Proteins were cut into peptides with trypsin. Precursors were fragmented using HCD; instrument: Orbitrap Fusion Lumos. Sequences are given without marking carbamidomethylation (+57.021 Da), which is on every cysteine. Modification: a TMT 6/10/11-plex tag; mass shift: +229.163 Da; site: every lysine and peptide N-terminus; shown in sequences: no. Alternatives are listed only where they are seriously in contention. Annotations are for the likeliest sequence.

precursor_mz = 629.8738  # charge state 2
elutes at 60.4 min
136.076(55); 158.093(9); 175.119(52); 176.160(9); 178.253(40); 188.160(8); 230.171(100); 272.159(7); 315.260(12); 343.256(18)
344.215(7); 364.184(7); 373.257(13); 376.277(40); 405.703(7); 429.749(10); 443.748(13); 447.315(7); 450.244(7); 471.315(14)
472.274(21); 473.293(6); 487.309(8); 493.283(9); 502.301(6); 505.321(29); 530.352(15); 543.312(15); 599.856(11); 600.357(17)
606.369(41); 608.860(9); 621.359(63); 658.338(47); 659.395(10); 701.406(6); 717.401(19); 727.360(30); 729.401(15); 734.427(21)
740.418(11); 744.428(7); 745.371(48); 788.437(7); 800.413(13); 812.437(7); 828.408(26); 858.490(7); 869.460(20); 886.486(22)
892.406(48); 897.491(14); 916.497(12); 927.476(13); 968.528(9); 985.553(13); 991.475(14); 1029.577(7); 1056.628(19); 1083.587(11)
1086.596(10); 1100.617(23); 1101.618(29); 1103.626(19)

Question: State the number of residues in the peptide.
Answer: 8 residues in total.

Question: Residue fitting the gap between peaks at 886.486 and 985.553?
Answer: The two peaks differ by 99.067; this matches valine (V), residue mass 99.068.

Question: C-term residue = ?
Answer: Residue: arginine (R).

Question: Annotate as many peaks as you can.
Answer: 175.119 -> y1 +R | 373.257 -> y3 +VV | 502.301 -> y4 +E | 744.428 -> y6 +LE | 886.486 -> b5 | 443.748 -> b5^2 | 985.553 -> b6 +V | 493.283 -> b6^2 | 158.093 -> y1-NH3 | 740.418 -> b4-NH3 | 869.460 -> b5-NH3 | 968.528 -> b6-NH3 | 858.490 -> a5 | 621.359 -> precursor-NH3^2 | 230.171 -> whole tag

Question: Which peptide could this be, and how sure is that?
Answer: ERLEEVVR
Confidence in the match: 98%
Probable co-eluting peptide: NQADSM[Oxidation]VYQTEK, charge 3, m/z 629.99; its peaks: 376.277 -> y1 | 472.274 -> b2 | 505.321 -> y2 | 543.312 -> b3 | 606.369 -> y3 | 658.338 -> b4 | 734.427 -> y4 | 745.371 -> b5 | 892.406 -> b6 | 897.491 -> y5 | 991.475 -> b7